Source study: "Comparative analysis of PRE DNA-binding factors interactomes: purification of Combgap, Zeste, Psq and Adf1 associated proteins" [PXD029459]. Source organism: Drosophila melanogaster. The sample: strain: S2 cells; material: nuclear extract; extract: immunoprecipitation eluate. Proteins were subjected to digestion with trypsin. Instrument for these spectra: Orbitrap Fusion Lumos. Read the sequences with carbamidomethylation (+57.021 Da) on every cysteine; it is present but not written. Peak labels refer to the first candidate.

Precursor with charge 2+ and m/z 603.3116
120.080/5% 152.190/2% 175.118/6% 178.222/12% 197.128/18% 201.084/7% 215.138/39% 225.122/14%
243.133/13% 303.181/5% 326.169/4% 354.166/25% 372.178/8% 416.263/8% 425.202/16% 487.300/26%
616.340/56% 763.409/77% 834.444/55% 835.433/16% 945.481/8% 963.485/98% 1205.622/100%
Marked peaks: 175.118 y1+; 303.181 y2+; 416.263 y3+; 487.300 y4+; 616.340 y5+; 763.409 y6+; 834.444 y7+; 963.485 y8+; 243.133 b2+; 372.178 b3+; 945.481 y8-H2O+; 225.122 b2-H2O+; 354.166 b3-H2O+; 425.202 b4-H2O+; 215.138 a2+; 1205.622 p+; 120.080 immonium F
Best candidate: EIEAFEALQR (confidence 99%)
Chemical formula: C53H84N14O18
Precursor error: -0.1 ppm
Cleavages seen: 8 of 9
Protein match: ethanolamine-phosphate cytidylyltransferase (Pect, Q9VK25)
Protein positions: 376-385
Species: Drosophila melanogaster